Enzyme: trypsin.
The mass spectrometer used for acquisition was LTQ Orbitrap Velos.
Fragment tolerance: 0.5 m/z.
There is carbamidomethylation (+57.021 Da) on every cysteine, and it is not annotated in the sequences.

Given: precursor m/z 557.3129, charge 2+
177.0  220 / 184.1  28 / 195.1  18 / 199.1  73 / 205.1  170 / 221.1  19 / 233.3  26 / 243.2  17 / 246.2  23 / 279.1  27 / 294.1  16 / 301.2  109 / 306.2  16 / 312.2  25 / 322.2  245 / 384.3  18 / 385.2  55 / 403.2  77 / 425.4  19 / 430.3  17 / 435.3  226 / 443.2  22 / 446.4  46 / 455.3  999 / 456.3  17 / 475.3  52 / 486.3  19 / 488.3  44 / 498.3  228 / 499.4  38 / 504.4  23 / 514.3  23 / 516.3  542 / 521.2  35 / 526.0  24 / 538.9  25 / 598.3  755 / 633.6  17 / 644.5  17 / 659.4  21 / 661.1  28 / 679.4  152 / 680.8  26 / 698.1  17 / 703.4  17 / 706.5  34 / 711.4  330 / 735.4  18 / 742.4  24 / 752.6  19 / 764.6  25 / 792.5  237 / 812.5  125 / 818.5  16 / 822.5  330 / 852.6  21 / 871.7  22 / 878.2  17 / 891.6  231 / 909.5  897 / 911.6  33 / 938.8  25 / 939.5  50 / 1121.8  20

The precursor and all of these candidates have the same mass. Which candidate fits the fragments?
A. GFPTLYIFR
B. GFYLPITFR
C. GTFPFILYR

A fits best.

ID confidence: secure, 99%
Peak identities: a(2) at 177.0, b(2) at 205.1, y(2) at 322.2, b(4)-H2O at 385.2, b(4) at 403.2, y(3) at 435.3, y(7)²⁺ at 455.3, a(5) at 488.3, b(5)-H2O at 498.3, b(5)-H2O M+1 at 499.4, b(5) at 516.3, y(4) at 598.3, b(6) at 679.4, y(5) at 711.4, a(7) at 764.6, b(7) at 792.5, y(6) at 812.5, y(7)-H2O at 891.6, y(7) at 909.5, a(8) at 911.6, b(8) at 939.5